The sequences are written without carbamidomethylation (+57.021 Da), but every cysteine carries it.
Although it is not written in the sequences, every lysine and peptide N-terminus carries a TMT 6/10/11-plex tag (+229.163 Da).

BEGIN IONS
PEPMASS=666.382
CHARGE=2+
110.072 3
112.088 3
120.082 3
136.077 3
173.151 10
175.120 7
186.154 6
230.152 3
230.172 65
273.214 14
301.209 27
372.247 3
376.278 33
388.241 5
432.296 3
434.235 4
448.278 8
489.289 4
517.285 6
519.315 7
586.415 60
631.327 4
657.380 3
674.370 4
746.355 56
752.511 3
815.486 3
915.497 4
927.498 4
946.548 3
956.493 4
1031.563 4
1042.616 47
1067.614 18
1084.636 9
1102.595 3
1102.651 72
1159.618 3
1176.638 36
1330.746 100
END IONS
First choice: ASEGGDPIK
Match confidence: almost certain
Alternatives: none found
PTMs: only the fixed ones | Chemical formula: C52[13C]8H100N12[15N]2O19 | Monoisotopic mass: 1330.7498 Da | Bonds covered: 6 of 8 | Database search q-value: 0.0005 | Measured neutral mass: 1330.749 Da | Order not shown by the fragments: P7-I8
Annotation:
376.278	y1
586.415	y3
815.486	y6
1031.563	y8
301.209	b1
388.241	b2
517.285	b3
631.327	b5
746.355	b6
956.493	b8
927.498	y7-NH3
273.214	a1
489.289	a3
657.380	p-H2O^2
230.172	tag ion

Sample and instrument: This sample is of Cupriavidus necator H16 origin. Conditions of this sample: strain: H16; material: cells. The protein sample was treated with trypsin for digestion. The mass spectrometer used for acquisition was Q Exactive. Note that fragments of known charge are reported as if singly charged.